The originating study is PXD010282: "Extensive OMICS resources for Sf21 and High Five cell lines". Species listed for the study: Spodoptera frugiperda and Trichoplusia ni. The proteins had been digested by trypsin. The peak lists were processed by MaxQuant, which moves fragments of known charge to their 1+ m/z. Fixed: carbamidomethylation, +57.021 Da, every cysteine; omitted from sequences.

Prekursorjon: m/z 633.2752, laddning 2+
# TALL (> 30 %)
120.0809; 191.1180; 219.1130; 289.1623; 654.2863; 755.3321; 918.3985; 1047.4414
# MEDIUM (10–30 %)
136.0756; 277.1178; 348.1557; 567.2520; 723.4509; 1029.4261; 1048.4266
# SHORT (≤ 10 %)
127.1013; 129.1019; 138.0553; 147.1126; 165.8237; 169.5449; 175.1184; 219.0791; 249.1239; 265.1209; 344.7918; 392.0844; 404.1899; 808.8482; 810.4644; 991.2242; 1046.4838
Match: AFEYTSYDNR 0.99
Molecular formula: C56H76N14O20 | Error: -0.1 ppm | Matched intensity: 86% | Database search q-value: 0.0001 | Protein's organism: Trichoplusia ni | Precursor neutral mass: 1264.536 Da | Order taken from the database: A1-F2
Ions assigned: y1 (175.12), y2 (289.16), y3 (404.19), y4 (567.25), y5 (654.29), y6 (755.33), y7 (918.40), y8 (1047.44), b2 (219.11), b3 (348.16), y8-18 (1029.43), a2 (191.12), int(FE-28) (249.12), int(YT) (265.12), int(FE) (277.12), imm(F) (120.08), imm(Y) (136.08)